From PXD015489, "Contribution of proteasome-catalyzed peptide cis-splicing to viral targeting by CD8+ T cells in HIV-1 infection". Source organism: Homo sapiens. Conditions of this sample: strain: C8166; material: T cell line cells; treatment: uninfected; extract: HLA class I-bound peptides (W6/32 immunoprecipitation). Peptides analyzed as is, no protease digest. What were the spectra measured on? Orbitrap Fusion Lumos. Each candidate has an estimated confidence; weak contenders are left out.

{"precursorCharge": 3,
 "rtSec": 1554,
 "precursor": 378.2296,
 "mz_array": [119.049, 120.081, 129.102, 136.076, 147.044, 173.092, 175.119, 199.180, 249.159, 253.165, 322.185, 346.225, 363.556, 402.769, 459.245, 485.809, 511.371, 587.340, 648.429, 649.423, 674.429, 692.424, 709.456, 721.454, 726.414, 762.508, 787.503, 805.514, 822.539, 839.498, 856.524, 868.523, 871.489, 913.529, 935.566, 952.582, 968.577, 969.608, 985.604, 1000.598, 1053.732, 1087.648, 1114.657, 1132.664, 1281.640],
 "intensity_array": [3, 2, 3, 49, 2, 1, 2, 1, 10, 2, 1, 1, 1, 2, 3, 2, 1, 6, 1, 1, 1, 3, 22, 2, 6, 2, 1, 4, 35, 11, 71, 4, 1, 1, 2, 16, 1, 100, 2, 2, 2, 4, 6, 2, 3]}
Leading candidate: YLIRKHRF (0.99)
Chemical formula: C54H85N17O10
Calculated mass: 1131.6665 Da
Matched intensity: 70%
Source protein: Muskelin (MKLN1, Q9UL63)
Residues: 637-644
Taxon: Homo sapiens
Annotated peaks:
immonium F 120.081
immonium Y 136.076
a2 249.159
y2 322.185
y3 459.245
internal LIRK 511.371
y4 587.340
b5 674.429
y5-NH3 726.414
y6-NH3 839.498
y6 856.524
y7-NH3 952.582
y7 969.608
prec 1132.664